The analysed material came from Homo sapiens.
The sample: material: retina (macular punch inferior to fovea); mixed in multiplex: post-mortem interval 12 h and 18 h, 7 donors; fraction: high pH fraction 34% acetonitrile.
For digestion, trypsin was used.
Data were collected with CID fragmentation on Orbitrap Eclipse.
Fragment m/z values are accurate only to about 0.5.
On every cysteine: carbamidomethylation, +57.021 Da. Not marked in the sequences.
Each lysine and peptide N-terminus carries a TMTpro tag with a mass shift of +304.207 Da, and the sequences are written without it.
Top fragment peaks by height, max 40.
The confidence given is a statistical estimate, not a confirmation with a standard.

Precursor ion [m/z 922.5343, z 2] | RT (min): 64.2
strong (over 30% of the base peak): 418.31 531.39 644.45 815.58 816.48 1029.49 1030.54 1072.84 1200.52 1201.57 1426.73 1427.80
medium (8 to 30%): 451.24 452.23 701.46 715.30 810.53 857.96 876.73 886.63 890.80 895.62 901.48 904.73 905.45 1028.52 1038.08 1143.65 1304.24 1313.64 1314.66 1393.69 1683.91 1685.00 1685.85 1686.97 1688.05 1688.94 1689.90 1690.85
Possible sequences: {"ILIGNPGCTYK": 0.99}
Elemental formula: C71[13C]14H140N16[15N]4O22S; Calculated mass: 1843.0523 Da; Precursor mass error: +1.0 ppm; Bonds covered: 7 of 10
Marked peaks: 1029.49: y6; 815.58: b5; 644.45: b3; 1200.52: y8; 1201.57: y8 M+1; 531.39: b2; 1030.54: y6 M+1; 418.31: b1; 816.48: b5 M+1; 1426.73: y10; 451.24: y1; 895.62: b6-NH3; 1143.65: y7; 1393.69: b10; 1313.64: y9; 715.30: y3; 701.46: b4